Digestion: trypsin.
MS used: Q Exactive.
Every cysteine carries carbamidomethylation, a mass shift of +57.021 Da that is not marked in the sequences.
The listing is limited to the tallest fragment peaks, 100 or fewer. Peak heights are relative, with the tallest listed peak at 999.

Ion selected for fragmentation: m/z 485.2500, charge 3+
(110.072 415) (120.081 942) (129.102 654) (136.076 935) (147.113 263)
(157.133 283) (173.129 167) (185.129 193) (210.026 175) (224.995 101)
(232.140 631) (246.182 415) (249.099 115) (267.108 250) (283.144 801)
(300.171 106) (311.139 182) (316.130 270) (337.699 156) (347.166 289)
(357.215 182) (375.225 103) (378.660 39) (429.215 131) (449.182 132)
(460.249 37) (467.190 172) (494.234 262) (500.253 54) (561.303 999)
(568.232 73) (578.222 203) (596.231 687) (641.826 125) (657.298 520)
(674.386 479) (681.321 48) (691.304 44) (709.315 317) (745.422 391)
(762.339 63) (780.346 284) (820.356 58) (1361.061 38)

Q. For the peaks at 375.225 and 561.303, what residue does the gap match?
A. Between the peaks lies a gap of 186.078, matching tryptophan (W), for which the residue mass is 186.079.

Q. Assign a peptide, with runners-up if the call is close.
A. EHAEEIAIWEVK (prob. 0.99)

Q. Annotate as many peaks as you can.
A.
* 147.113 = y_1
* 246.182 = y_2
* 375.225 = y_3
* 561.303 = y_4
* 674.386 = y_5
* 337.699 = y_5^2
* 745.422 = y_6
* 267.108 = b_2
* 467.190 = b_4
* 596.231 = b_5
* 709.315 = b_6
* 780.346 = b_7
* 129.102 = y_1-18
* 357.215 = y_3-18
* 249.099 = b_2-18
* 449.182 = b_4-18
* 578.222 = b_5-18
* 691.304 = b_6-18
* 762.339 = b_7-18
* 681.321 = a_6
* 157.133 = IA-28 internal
* 185.129 = IA internal
* 300.171 = IW internal
* 316.130 = WE internal
* 429.215 = IWE internal
* 500.253 = AIWE internal
* 110.072 = immonium H

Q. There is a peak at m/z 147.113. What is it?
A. mz=147.113; ion=y_1; description=the last residue (K), charge 1+

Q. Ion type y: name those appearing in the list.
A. y1, y2, y3, y4, y5 and y6.

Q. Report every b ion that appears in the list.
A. b2, b4, b5, b6 and b7.